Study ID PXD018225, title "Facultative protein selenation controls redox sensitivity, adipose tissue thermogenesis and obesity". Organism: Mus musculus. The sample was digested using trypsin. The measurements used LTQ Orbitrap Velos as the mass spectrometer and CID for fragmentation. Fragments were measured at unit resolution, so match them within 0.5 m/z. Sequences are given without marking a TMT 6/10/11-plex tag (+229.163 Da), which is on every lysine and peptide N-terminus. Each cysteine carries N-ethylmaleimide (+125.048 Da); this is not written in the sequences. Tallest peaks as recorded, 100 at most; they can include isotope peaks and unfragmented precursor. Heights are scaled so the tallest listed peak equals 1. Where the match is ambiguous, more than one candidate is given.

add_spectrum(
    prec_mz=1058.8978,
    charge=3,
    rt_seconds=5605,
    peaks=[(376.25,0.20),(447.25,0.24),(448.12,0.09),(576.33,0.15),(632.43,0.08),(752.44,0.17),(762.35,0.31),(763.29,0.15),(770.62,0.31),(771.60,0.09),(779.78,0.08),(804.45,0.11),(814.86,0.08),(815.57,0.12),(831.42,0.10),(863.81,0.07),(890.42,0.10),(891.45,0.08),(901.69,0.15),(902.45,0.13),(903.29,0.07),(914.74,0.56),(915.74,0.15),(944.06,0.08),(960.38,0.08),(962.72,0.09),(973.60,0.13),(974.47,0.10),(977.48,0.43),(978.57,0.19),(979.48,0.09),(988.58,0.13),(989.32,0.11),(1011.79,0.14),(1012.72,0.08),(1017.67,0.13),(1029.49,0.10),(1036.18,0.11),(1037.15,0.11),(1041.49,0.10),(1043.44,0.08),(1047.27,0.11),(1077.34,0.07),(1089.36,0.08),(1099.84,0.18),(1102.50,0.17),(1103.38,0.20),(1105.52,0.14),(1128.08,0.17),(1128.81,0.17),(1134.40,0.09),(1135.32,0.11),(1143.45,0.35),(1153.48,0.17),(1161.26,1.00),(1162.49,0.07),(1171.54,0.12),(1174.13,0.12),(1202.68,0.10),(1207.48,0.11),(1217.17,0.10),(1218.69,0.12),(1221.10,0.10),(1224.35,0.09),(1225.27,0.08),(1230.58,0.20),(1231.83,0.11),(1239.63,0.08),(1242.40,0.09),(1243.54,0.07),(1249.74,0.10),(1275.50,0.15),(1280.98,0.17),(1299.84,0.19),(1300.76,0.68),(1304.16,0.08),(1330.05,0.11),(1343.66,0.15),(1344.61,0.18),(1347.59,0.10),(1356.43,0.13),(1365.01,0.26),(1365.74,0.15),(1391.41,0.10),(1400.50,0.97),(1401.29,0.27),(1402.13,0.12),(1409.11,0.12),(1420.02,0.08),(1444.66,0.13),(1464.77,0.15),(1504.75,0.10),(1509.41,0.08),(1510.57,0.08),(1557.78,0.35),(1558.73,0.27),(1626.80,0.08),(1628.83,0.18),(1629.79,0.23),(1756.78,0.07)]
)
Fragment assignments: 376.25: y1 +K | 447.25: y2 +A | 576.33: y3 +E | 762.35: y4 +W | 890.42: y5 +Q | 977.48: y6 +S | 1105.52: y7 +Q | 1218.69: y8 +L | 1347.59: y9 +E | 632.43: b4 | 831.42: b6 +QA | 1102.50: b9 +AAE | 1230.58: b10 +Q | 1343.66: b11 +L | 1444.66: b12 +T | 1557.78: b13 +L | 1628.83: b14 +A | 814.86: b14^2+ | 1756.78: b15 +Q | 914.74: b16^2+ +A | 1099.84: b19^2+ +ELQ | 1143.45: b20^2+ +S | 1400.50: b24^2+ | 770.62: b13-H2O^2+ | 448.12: y2 isotope | 763.29: y4 isotope | 978.57: y6 isotope | 1558.73: b13 isotope
Peptide call: VSTDQAAAEQLTLAQAELQSQWEAK (prob. 0.99)
Modifications: only the fixed ones; Elemental formula: C132[13C]8H226N34[15N]2O47; Error: +3.3 ppm; Share of listed intensity explained: 39%; Bonds covered: 18 of 24; Order taken from the database: V1-D4, Q5-A6, A7-E9